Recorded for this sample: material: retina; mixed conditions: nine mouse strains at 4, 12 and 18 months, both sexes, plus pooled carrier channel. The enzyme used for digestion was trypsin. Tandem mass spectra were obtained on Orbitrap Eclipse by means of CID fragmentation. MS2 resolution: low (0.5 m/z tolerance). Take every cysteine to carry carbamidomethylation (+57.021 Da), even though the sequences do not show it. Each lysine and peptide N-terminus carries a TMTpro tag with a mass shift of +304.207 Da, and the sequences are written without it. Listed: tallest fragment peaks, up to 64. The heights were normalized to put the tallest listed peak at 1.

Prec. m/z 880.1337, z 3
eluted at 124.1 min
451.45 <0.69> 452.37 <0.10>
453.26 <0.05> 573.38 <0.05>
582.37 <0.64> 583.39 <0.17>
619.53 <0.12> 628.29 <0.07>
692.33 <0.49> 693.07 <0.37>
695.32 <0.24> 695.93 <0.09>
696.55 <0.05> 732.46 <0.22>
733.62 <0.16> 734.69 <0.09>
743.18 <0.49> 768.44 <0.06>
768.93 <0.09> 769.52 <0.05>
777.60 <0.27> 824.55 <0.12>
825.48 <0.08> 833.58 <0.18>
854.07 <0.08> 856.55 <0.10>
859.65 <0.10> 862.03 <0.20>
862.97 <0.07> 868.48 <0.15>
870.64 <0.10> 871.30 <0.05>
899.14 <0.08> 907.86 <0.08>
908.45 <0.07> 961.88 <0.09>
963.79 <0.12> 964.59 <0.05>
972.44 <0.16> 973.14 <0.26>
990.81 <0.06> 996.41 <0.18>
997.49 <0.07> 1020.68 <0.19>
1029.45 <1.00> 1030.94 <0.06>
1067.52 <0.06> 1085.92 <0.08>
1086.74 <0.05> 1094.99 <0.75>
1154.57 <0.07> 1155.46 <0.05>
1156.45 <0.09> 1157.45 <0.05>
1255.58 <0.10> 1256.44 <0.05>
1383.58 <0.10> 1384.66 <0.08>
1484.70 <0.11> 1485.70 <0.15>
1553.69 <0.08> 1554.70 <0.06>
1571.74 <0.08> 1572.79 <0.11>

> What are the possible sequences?
- TGGVLTYCNLTSWGELMK (high)

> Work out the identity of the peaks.
1029.45 b16++
1094.99 b17++
451.45 y1
582.37 y2
743.18 b11++
692.33 b10++
777.60 b12-H2O++
695.32 y3
732.46 b5
996.41 b7
833.58 b6
583.39 y2 isotope
972.44 b15++
824.55 y4
619.53 b4
1484.70 b11
870.64 b13-H2O++
1383.58 b10
452.37 y1 isotope
1255.58 y8
1156.45 b8
1384.66 b10 isotope
899.14 b14-H2O++
907.86 b14++
1571.74 b12
997.49 b7 isotope
1154.57 y7
628.29 y8++
1067.52 y6
1256.44 y8 isotope
1155.46 y7 isotope
1157.45 b8 isotope